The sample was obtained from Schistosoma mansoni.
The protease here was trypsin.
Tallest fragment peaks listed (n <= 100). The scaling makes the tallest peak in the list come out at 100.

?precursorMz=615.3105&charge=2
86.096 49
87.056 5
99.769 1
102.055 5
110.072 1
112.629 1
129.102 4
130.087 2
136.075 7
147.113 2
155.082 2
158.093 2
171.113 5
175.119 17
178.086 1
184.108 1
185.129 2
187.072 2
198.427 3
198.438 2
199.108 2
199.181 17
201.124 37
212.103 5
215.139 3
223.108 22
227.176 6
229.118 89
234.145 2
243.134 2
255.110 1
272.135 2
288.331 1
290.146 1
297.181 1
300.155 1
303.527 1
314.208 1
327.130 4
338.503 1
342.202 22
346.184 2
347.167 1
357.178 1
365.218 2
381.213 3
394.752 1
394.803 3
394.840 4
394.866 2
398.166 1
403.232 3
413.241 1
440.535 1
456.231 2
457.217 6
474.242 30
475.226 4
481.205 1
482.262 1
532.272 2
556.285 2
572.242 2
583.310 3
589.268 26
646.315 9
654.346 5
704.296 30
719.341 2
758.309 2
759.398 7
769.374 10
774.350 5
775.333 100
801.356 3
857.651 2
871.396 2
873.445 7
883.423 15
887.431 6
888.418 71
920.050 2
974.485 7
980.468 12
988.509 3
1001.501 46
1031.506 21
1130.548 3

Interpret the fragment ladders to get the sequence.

The precursor appears at m/z 615.3105 with charge 2+; its neutral mass is 1228.606 Da.

y ions read from the C-terminal end; the starting point is water plus a proton (19.018):
y1 175.119: +156.101 = R
y2 290.146: +115.027 = D
y3 403.232: +113.086 = L/I
y4 532.272: +129.040 = E
y5 646.315: +114.043 = N
y6 759.398: +113.083 = L/I
y7 873.445: +114.047 = N
y8 974.485: +101.040 = T
y9 1031.506: +57.021 = G
Mass difference, last y ion to MH+: 198.11 = a gap (could be P + T, in either order)

b series from the N-terminal end, starting value H+ (1.007):
b2 199.108: +198.101 = a gap (could be P + T, in either order)
b4 357.178: +158.070 = a gap (could be A + S, or G + T, in either order)

The steps fix [198.101 Da]GTNLNELDR, where a mass stands for residues that they leave open. I and L are not distinguished.

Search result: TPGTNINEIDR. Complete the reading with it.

198.101: TP, 198.100 by calculation
Peptide mass: 1228.605 Da (calculated).

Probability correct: 0.99
Ion assignments: 86.096 [imm L/I], 87.056 [imm N], 102.055 [imm E], 158.093 [y1-NH3], 171.113 [a2], 175.119 [y1], 199.108 [b2], 272.135 [y2-H2O], 290.146 [y2], 357.178 [b4], 403.232 [y3], 532.272 [y4], 646.315 [y5], 759.398 [y6], 873.445 [y7], 974.485 [y8], 1031.506 [y9]
Likely also present: SYPNDATTFSK (2+), giving 147.113 [y1], 234.145 [y2], 381.213 [y3], 482.262 [y4], 583.310 [y5], 654.346 [y6], 769.374 [y7], 980.468 [y9]